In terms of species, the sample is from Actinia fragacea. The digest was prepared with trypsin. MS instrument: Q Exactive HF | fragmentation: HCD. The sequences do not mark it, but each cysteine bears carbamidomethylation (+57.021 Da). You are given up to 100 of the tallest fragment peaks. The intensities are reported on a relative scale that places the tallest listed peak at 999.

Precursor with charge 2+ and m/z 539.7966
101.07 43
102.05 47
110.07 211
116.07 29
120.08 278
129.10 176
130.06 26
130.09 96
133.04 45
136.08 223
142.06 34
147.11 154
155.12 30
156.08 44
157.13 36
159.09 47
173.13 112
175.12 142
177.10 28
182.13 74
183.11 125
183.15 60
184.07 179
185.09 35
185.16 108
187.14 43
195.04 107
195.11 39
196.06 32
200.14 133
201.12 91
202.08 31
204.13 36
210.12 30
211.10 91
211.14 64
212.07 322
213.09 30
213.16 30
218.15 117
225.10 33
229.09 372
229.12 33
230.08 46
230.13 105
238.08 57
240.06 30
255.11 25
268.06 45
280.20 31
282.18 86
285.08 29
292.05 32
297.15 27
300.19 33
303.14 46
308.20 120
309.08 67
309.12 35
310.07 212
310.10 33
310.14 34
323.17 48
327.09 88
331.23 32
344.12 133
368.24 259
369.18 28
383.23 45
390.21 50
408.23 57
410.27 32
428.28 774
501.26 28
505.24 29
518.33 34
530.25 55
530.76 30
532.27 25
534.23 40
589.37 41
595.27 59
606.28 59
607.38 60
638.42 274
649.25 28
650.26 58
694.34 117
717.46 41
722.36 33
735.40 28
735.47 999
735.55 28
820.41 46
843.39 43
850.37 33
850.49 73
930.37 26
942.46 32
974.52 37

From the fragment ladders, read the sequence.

The precursor is at m/z 539.7966, its charge is 2+, and its neutral mass is 1077.579 Da.

Start at 19.018 (water plus a proton) and follow the y series from the C-terminus:
y1 147.11: +128.09 = K
y2 218.15: +71.04 = A
y3 331.23: +113.08 = L/I
y4 428.28: +97.05 = P
y6 638.42: +210.14 = a gap that may be L/I + P (this step gives no order)
y7 735.47: +97.05 = P
y8 850.49: +115.02 = D
Delta (MH+ - last y): 228.10 = a gap that may be D + L/I, or E + V, or M + P, or N + N (this step gives no order)

Beginning at a proton (1.007), read the b ions from the N-terminus:
b2 229.09: +228.08 = a gap that may be M + P, or N + N (this step gives no order)
b3 344.12: +115.03 = D

The steps fix [gap 228.08]DP[gap 210.14]PLAK, where a mass stands for residues that they leave open. Leu and Ile weigh the same, so both are written L.

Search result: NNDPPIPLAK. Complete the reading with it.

The gap of 228.08 is NN, calculated 228.086.
The gap of 210.14 is PI, calculated 210.137.
The peptide's calculated mass is 1077.582 Da.

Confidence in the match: 99%
Annotation:
m/z 147.11: y1
m/z 218.15: y2
m/z 331.23: y3
m/z 428.28: y4
m/z 638.42: y6
m/z 735.47: y7
m/z 368.24: y7^2
m/z 850.49: y8
m/z 229.09: b2
m/z 344.12: b3
m/z 129.10: y1-H2O
m/z 130.09: y1-NH3
m/z 200.14: y2-H2O
m/z 201.12: y2-NH3
m/z 410.27: y4-H2O
m/z 212.07: b2-NH3
m/z 327.09: b3-NH3
m/z 183.15: int. PI-CO
m/z 185.09: int. DP-CO
m/z 195.11: int. PP
m/z 202.08: int. ND-CO
m/z 211.14: int. PI
m/z 213.09: int. DP
m/z 230.08: int. ND
m/z 282.18: int. PLA
m/z 308.20: int. PPI
m/z 310.14: int. DPP
m/z 518.33: int. PPIPL
m/z 589.37: int. PPIPLA